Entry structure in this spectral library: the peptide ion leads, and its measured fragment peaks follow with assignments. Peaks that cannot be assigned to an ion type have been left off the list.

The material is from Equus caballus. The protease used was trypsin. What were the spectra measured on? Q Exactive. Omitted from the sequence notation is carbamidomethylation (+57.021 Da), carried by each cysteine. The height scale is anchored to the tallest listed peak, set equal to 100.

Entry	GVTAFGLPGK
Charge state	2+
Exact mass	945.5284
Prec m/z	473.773
peak_mz | Int. | assignment
---: | ---: | ---:
120.08 | 45.4 | immonium F
127.09 | 7.8 | int. PG-CO
129.10 | 100.0 | a2
130.09 | 16.0 | y1-NH3
145.10 | 21.0 | int. TA-CO
147.11 | 22.9 | y1
155.08 | 9.8 | int. PG
157.10 | 17.4 | b2
173.09 | 15.9 | int. TA
173.13 | 5.6 | int. VT-CO
186.12 | 5.6 | y2-H2O
201.12 | 7.5 | int. VT
204.13 | 21.1 | y2
240.13 | 13.3 | b3-H2O
258.15 | 5.7 | b3
283.18 | 10.5 | y3-H2O
301.19 | 82.6 | y3
311.17 | 5.1 | b4-H2O
414.27 | 4.9 | y4
471.29 | 6.9 | y5
618.36 | 7.8 | y6
$$$$
How sure: very strong, 99%